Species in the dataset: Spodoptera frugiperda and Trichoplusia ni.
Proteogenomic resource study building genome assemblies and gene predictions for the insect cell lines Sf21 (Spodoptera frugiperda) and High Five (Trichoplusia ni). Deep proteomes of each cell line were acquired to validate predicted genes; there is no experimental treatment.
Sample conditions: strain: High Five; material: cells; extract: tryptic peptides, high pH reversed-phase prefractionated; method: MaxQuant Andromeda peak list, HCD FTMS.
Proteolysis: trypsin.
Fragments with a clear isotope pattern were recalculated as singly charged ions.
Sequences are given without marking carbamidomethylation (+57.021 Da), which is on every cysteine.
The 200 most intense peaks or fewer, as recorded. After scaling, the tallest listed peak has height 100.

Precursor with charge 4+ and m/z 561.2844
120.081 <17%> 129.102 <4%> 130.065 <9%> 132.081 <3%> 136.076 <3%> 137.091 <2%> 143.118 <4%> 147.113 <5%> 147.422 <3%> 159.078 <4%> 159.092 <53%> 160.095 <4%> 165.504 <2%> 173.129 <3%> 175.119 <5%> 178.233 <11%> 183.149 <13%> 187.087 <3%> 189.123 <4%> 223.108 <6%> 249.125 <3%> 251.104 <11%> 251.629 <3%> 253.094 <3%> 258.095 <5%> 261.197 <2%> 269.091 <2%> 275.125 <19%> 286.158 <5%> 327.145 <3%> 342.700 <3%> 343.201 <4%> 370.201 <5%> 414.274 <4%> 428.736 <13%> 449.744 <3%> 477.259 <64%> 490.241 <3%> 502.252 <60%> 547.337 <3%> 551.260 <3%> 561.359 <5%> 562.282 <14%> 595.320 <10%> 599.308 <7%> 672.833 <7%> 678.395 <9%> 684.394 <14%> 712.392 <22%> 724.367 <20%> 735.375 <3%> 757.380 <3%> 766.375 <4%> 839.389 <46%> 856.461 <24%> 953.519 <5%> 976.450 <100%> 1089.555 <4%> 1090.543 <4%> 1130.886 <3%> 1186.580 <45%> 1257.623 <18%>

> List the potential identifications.
HHLGGPLWSAPIHDESFVSR
Confidence in the match: near certain

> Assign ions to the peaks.
175.119 [y1 +R] | 595.320 [y5] | 724.367 [y6 +E] | 839.389 [y7 +D] | 976.450 [y8 +H] | 1186.580 [y10 +PI] | 1257.623 [y11 +A] | 672.833 [y12²⁺ +S] | 275.125 [b2 +HH] | 502.252 [b5 +LGG] | 251.629 [b5²⁺] | 599.308 [b6 +P] | 712.392 [b7 +L] | 449.744 [b8²⁺ +W] | 370.201 [b3-H2O] | 684.394 [a7] | 159.078 [internal SA] | 253.094 [internal HD] | 120.081 [F immonium] | 159.092 [W immonium] | 160.095 [W immonium iso1]

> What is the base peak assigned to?
That peak, m/z 976.450, is y8: the last 8 residues (HDESFVSR), charge 1+.

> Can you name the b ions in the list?
b2, b5, b6, b7 and b8.

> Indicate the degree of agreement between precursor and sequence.
Calculation gives m/z 561.2843, hence an error of +0.2 ppm.